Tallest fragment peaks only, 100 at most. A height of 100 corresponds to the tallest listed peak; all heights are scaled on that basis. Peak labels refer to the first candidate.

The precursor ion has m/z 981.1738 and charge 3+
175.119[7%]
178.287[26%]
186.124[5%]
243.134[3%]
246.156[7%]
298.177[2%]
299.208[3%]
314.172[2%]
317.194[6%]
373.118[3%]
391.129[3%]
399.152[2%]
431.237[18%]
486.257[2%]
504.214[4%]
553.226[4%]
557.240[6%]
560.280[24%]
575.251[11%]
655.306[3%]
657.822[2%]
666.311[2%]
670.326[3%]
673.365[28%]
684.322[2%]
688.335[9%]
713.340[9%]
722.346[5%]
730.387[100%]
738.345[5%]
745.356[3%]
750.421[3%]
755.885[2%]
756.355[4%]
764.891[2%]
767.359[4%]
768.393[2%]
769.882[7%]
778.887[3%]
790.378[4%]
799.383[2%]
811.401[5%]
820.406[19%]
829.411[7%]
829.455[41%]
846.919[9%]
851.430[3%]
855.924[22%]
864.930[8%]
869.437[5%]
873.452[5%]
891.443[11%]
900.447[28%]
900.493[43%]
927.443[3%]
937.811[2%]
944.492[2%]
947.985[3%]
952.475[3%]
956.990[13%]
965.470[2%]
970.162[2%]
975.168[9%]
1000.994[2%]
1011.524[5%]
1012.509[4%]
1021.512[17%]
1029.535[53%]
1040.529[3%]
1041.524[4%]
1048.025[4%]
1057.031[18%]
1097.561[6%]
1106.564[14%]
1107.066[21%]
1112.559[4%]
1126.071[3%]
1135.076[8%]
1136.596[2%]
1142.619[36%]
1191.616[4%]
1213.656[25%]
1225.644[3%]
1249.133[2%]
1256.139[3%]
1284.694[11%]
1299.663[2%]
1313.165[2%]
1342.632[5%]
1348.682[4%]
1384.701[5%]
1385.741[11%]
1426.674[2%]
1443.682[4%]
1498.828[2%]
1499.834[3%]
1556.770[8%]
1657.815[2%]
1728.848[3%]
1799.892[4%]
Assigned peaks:
175.119  y1 +R
246.156  y2 +A
317.194  y3 +A
431.237  y4 +N
560.280  y5 +E
673.365  y6 +L
730.387  y7 +G
829.455  y8 +V
900.493  y9 +A
1029.535  y10 +E
1142.619  y11 +I
1213.656  y12 +A
1284.694  y13 +A
1385.741  y14 +T
1498.828  y15 +L
391.129  b3 +ETC(+57.02)
504.214  b4 +L
575.251  b5 +A
688.335  b6 +L
745.356  b7 +G
873.452  b8 +K
1342.632  b13
1443.682  b14 +T
722.346  b14²⁺
1556.770  b15 +L
778.887  b15²⁺
1657.815  b16 +T
829.411  b16²⁺
1728.848  b17 +A
864.930  b17²⁺
1799.892  b18 +A
900.447  b18²⁺
956.990  b19²⁺ +I
1021.512  b20²⁺ +E
1057.031  b21²⁺ +A
1106.564  b22²⁺ +V
1135.076  b23²⁺ +G
1191.616  b24²⁺ +L
1256.139  b25²⁺ +E
1313.165  b26²⁺ +N
1348.682  b27²⁺ +A
1011.524  y10-H2O
1012.509  y10-NH3
373.118  b3-H2O
557.240  b5-H2O
670.326  b6-H2O
713.340  b14-H2O²⁺
769.882  b15-H2O²⁺
820.406  b16-H2O²⁺
855.924  b17-H2O²⁺
891.443  b18-H2O²⁺
947.985  b19-H2O²⁺
1048.025  b21-H2O²⁺
1097.561  b22-H2O²⁺
1126.071  b23-H2O²⁺
975.168  prec-H2O³⁺
186.124  GK internal
243.134  IE internal
299.208  LGK internal
314.172  AIE internal
399.152  PADD internal
1107.066  b22²⁺ M+1
1499.834  y15 M+1
Suggested sequence: ETC(+57.02)LALGKPADDATLTAAIEAVGLENAAR
Confidence: high
Mods: carbamidomethylation on C3; Calculated mass: 2940.4863 Da; Cleavages seen: 22 of 28; Order taken from the database: E1-C3, P9-A13

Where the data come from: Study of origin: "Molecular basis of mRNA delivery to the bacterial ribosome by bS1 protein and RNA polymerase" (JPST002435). The sample analysed here came from Escherichia coli. Sample details: fraction: peptide SEC fraction 6. Enzyme used for proteolysis: trypsin. Which instrument and fragmentation? Orbitrap Fusion Lumos and HCD.